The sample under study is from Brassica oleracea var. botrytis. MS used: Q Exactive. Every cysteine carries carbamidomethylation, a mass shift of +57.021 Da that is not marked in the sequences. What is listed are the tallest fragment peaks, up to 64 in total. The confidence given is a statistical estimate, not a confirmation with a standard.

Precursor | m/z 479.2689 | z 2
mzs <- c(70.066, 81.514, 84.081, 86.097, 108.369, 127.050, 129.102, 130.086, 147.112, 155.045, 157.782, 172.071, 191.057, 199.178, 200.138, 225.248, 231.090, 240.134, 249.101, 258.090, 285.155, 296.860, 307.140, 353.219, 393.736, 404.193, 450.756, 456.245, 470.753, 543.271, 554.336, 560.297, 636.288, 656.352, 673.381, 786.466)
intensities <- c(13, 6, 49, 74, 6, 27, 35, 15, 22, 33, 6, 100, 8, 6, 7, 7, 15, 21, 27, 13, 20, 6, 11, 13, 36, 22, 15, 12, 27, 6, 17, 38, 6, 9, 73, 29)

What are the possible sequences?
1. GNLLRPCK: very high

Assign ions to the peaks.
- imm P, 70.066
- imm K-NH3, 84.081
- imm L/I, 86.097
- y1-H2O, 129.102
- y1-NH3, 130.086
- y1, 147.112
- b2-NH3, 155.045
- b2, 172.071
- internal-PC, 258.090
- b3, 285.155
- y2, 307.140
- y6++, 393.736
- y3, 404.193
- y7++, 450.756
- parent-NH3++, 470.753
- y4-NH3, 543.271
- b5, 554.336
- y4, 560.297
- y5-NH3, 656.352
- y5, 673.381
- y6, 786.466

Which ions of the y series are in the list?
y1, y2, y3, y4, y5, y6 and y7.

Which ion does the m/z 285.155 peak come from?
It is b3 at m/z 285.155: the first 3 residues (GNL), charge 1+.